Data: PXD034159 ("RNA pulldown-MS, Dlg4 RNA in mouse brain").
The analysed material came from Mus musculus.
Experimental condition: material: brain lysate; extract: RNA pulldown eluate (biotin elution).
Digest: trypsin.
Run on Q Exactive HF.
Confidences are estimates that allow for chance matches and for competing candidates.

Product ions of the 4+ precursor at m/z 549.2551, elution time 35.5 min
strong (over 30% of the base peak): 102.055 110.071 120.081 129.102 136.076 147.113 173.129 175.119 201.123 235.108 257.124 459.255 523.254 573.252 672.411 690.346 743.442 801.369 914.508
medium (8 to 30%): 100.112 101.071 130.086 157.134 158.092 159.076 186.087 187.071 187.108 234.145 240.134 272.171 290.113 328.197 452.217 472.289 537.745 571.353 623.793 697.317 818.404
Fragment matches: 102.06 [imm. E]; 110.07 [imm. H]; 120.08 [imm. F]; 129.10 [y1-H2O]; 130.09 [y1-NH3]; 147.11 [y1]; 173.13 [a2]; 201.12 [b2]; 234.15 [y2]; 240.13 [b3-H2O]; 452.22 [y4]; 459.26 [y5-CH4SO]; 523.25 [y5]; 537.75 [y10^2]; 573.25 [b6]; 623.79 [y12^2]; 801.37 [b8]
Call: VTGEADVEFATHEDAVAAM(ox)SK
Certainty: 0.90
Mods: oxidation on M19
Theoretical neutral mass: 2192.9896 Da
Precursor mass error: +0.8 ppm
Explained intensity: 47%
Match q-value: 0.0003
Protein match: Heterogeneous nuclear ribonucleoprotein H (Hnrnph1, O35737)
Measured neutral mass: 2192.991 Da
Order taken from the database: V1-T2, G3-D6, V7-E8, A10-T11, H12-V16, A18-M19